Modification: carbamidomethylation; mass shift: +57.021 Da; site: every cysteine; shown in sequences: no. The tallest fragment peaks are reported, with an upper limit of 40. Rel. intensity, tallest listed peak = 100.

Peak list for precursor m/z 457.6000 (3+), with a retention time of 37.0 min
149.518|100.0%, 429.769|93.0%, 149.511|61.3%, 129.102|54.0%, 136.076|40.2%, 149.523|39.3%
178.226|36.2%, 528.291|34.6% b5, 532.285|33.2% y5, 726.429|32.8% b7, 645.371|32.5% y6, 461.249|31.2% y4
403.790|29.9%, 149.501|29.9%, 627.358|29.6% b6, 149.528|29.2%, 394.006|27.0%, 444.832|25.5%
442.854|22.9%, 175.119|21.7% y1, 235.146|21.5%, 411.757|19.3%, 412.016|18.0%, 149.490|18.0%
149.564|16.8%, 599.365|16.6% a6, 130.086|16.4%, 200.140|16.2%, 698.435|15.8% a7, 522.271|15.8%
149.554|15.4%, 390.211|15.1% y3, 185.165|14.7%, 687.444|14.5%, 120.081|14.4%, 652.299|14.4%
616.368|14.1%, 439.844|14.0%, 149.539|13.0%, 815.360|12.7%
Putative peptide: SRGQVVVIAATNR
Match confidence: 0.99
Elemental formula: C57H103N21O18 | Error: -0.6 ppm | Intensity explained: 23% | Bond coverage: 7 of 12 | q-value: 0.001 | Protein match: Cell division cycle protein 48 homologue, putative (PBANKA_1118600, A0A509AKL5) | Protein's organism: Plasmodium berghei | Measured neutral mass: 1369.778 Da | Order not fixed by the main ion series: S1-V5, T11-N12

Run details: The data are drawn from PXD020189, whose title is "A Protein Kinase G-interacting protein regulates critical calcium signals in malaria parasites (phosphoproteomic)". The sample under study is from Plasmodium berghei ANKA. The study examines how the cGMP-dependent protein kinase PKG controls calcium signals in malaria parasites through its partner protein ICM1. Phosphoproteomic analysis in Plasmodium berghei gametocytes maps a densely phosphorylated ICM1 region whose phosphorylation depends on PKG activity. Conditions of this sample: strain: ANKA. Digestion enzyme: trypsin. These spectra were measured on Orbitrap Fusion Lumos.